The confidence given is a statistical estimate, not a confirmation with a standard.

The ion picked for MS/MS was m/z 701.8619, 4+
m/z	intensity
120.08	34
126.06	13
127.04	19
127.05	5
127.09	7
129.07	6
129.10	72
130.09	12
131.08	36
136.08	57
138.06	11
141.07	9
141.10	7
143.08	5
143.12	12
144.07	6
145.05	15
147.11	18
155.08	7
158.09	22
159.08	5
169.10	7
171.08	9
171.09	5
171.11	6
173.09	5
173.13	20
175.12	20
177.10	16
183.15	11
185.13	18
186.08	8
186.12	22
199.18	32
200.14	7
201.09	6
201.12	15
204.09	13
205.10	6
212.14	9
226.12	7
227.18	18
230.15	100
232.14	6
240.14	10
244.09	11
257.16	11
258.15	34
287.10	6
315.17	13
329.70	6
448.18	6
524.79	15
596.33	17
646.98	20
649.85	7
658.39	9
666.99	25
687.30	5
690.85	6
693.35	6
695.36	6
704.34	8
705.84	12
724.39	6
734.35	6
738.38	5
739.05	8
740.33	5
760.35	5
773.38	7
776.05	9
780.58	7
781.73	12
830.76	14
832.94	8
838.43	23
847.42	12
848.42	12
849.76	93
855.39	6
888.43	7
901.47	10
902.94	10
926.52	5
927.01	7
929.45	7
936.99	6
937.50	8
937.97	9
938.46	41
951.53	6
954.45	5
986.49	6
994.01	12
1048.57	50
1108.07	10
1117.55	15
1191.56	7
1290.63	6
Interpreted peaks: 175.12 is y1+ +R, 232.14 is y2+ +G, 596.33 is y6+, 724.39 is y7+ +Q, 838.43 is y8+ +N, 1048.57 is y10+ +PI, 524.79 is y10++, 832.94 is y16++, 901.47 is y17++ +H, 936.99 is y18++ +A, 994.01 is y19++ +N, 1108.07 is y21++ +DI, 739.05 is y21+++, 781.73 is y22+++ +Q, 830.76 is y23+++ +F, 849.76 is y24+++ +G, 159.08 is b1+ +(+57.02)-T, 258.15 is b2+ +V, 315.17 is b3+ +G, 158.09 is y1-NH3+, 240.14 is b2-H2O+, 131.08 is a1+, 230.15 is a2+, 448.18 is int. GFQD, 120.08 is immonium F, 937.50 is y18++ isotope
Putative IDs:
  (+57.02)-TVGFQDINAHAC(+57.02)VTGKPINQGGIHGR	0.70
Neutral mass: 2803.418 Da

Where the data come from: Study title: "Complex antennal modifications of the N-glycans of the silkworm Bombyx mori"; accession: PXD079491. Organism: Bombyx mori. The sample: extract: HILIC glycopeptide enrichment, trypsin in-solution digest. The proteins were cleaved with trypsin. Precursors were fragmented using HCD; instrument: Q Exactive HF.